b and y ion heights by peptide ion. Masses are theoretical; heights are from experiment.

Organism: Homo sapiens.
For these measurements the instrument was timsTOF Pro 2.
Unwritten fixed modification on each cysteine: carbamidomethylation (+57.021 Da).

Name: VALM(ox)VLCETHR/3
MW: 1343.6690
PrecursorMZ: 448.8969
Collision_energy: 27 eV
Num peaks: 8
312.178 78 y2
431.232 49 b4
542.268 35 y4
587.789 71 y9^2
623.308 92 y10^2
702.299 100 y5
815.383 40 y6
914.451 40 y7

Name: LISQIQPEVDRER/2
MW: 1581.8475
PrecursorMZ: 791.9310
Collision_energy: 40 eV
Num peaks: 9
442.266 74 b4
460.263 73 y3
555.350 93 b5
674.358 64 y5
683.409 100 b6
803.401 84 y6
900.453 65 y7
1028.512 73 y8
1123.599 20 b10

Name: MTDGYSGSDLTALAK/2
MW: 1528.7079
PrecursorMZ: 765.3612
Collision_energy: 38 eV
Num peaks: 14
233.095 35 b2
331.234 49 y3
402.271 31 y4
405.144 100 b4
503.319 42 y5
568.207 41 b5
616.403 36 y6
655.239 15 b6
712.261 43 b7
818.462 42 y8
875.483 38 y9
962.515 69 y10
1182.600 20 y12
1398.675 30 y14

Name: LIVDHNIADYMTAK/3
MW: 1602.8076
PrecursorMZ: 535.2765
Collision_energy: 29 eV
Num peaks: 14
319.198 45 y3
450.238 69 y4
582.279 100 y10^2
613.301 49 y5
639.793 62 y11^2
689.327 98 y12^2
692.373 84 b6
728.328 55 y6
745.869 54 y13^2
799.365 60 y7
805.457 87 b7
912.450 37 y8
991.521 63 b9
1026.492 43 y9

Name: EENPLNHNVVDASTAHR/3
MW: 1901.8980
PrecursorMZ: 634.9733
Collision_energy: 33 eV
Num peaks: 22
286.151 44 y5^2
312.178 41 y2
373.135 42 b3
383.215 35 y3
484.263 68 y4
524.246 65 b9^2
571.295 76 y5
583.272 27 b5
603.802 43 y11^2
631.294 18 b11^2
642.332 42 y6
660.824 44 y12^2
666.813 12 b12^2
717.366 27 y13^2
757.359 88 y7
765.892 85 y14^2
822.914 100 y15^2
856.427 48 y8
948.417 45 b8
955.496 48 y9
1047.485 36 b9
1069.538 21 y10

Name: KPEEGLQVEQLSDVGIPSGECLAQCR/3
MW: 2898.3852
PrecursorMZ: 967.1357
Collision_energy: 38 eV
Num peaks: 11
335.150 100 y2
463.208 40 y3
589.258 60 y10^2
654.346 56 b6
723.845 18 y13^2
776.896 97 b14^2
781.359 55 y14^2
805.407 79 b15^2
861.949 78 b16^2
936.403 44 y7
1177.509 62 y10

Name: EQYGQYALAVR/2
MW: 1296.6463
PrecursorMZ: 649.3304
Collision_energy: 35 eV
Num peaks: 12
258.108 44 b2
345.224 48 y3
421.172 35 b3
458.309 46 y4
529.346 41 y5
692.409 96 y6
820.468 38 y7
877.489 100 y8
953.436 25 b8
1024.473 42 b9
1040.552 38 y9
1168.611 40 y10

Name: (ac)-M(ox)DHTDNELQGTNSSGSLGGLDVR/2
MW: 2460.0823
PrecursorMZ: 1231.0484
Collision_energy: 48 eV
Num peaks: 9
274.187 71 y2
389.214 100 y3
442.139 94 b3
658.214 55 b5
729.425 48 y7
873.479 75 y9
901.299 61 b7
1414.554 71 b12
1447.714 65 y15

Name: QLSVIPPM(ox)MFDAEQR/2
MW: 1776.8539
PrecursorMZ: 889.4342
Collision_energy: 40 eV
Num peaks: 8
329.182 58 b3
428.250 40 b4
541.334 100 b5
638.387 75 b6
896.393 55 y7
1140.481 40 y9
1160.584 48 b10
1237.534 45 y10

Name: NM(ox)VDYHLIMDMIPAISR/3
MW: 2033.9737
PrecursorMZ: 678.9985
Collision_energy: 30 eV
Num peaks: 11
375.235 86 y3
445.197 68 b7^2
543.325 56 y5
624.773 74 b10^2
630.346 64 y11^2
656.409 32 y6
690.293 79 b11^2
776.303 58 b6
787.449 37 y7
887.455 100 y15^2
1133.512 38 b9

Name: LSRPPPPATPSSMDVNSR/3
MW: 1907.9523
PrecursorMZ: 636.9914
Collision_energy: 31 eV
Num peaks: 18
373.221 80 b7^2
376.194 47 y3
408.740 100 b8^2
459.264 27 b9^2
475.262 34 y4
496.727 71 y9^2
547.251 67 y10^2
551.330 37 b5
590.289 64 y5
631.296 41 y12^2
721.330 42 y6
808.362 28 y7
816.473 58 b8
895.394 33 y8
917.520 30 b9
992.447 64 y9
1164.531 32 y11
1261.584 26 y12

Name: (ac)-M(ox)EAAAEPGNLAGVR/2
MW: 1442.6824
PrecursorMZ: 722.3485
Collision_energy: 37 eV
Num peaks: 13
319.096 42 b2
390.133 70 b3
461.170 100 b4
515.330 55 y5
532.207 31 b5
629.373 47 y6
661.250 52 b6
686.394 26 y7
783.447 73 y8
912.490 40 y9
983.527 55 y10
1054.564 39 y11
1125.601 15 y12